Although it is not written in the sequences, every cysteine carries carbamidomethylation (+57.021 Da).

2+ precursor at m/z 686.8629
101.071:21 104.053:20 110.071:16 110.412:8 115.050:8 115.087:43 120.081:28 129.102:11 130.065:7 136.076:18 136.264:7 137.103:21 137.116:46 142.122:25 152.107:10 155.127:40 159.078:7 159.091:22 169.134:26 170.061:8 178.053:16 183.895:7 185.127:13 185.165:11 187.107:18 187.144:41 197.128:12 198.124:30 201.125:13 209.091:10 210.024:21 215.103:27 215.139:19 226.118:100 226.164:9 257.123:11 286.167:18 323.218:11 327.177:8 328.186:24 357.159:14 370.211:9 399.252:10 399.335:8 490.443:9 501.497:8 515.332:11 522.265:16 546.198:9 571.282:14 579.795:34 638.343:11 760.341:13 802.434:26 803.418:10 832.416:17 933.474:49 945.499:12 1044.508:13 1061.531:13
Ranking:
#1 LTPQMFQQLMK[+8.0142] [99%]
PTMs: a heavy SILAC label on K11 | Bond coverage: 8 of 10 | Protein: Eukaryotic translation initiation factor 4 gamma 1 (EIF4G1, Q04637) | Location: 771-781 | Taxon: Homo sapiens | Measured neutral mass: 1371.711 Da
Explained peaks: 155.13: y_1 | 286.17: y_2 | 399.25: y_3 | 328.19: y_5^2+ | 802.43: y_6 | 933.47: y_7 | 1061.53: y_8 | 579.80: y_9^2+ | 215.14: b_2 | 571.28: b_5 | 137.12: y_1-H2O | 638.34: y_5-NH3 | 1044.51: y_8-NH3 | 197.13: b_2-H2O | 187.14: a_2 | 357.16: internal PQM | 760.34: internal PQMFQQ | 101.07: immonium Q | 104.05: immonium M | 120.08: immonium F

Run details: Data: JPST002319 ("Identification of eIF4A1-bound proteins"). Sample organism: Homo sapiens. Conditions of this sample: strain: HEK293; material: cells; extract: streptavidin pulldown; silac mix: light naive cells vs heavy SBP-tagged eIF4A1-expressing cells. Protease for the digest: trypsin. Instrument = Q Exactive.